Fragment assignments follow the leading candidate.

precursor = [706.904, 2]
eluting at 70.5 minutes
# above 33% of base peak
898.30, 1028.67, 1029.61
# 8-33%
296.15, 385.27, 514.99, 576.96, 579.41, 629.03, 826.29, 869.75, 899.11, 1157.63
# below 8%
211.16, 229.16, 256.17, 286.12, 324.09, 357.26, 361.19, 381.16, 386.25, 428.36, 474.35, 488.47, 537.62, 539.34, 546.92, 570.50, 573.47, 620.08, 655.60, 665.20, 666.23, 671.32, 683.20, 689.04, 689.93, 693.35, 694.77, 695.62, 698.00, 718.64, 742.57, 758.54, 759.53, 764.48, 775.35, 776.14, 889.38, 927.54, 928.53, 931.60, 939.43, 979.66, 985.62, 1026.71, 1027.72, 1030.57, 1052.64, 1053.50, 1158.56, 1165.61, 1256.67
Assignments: y3 (361.19), y4 (474.35), y5 (573.47), y6 (759.53), y8 (931.60), y9 (1028.67), y9²⁺ (514.99), y10 (1157.63), y10²⁺ (579.41), y11 (1256.67), y11²⁺ (629.03), b3 (256.17), b4 (385.27), b6 (539.34), b9 (939.43), b10 (1052.64), b11 (1165.61), a4 (357.26), precursor-H2O²⁺ (698.00), b4+i (386.25), y9+i (1029.61), b10+i (1053.50), y10+i (1158.56)
Top candidate: GVVEPGDWVILTK, 0.99
Elemental formula: C66H105N15O19
Calculated monoisotopic mass: 1411.7711 Da
Explained intensity: 57%
Cleavages seen: 10 of 12
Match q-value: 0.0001

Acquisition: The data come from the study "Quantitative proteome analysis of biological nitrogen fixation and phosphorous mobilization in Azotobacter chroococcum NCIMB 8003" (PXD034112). Conditions of this sample: organism: Azotobacter chroococcum; strain: NCIMB 8003; material: cells. Protease for the digest: trypsin. Spectra from Orbitrap Fusion, fragmentation method CID. Fragments were measured at unit resolution, so match them within 0.5 m/z.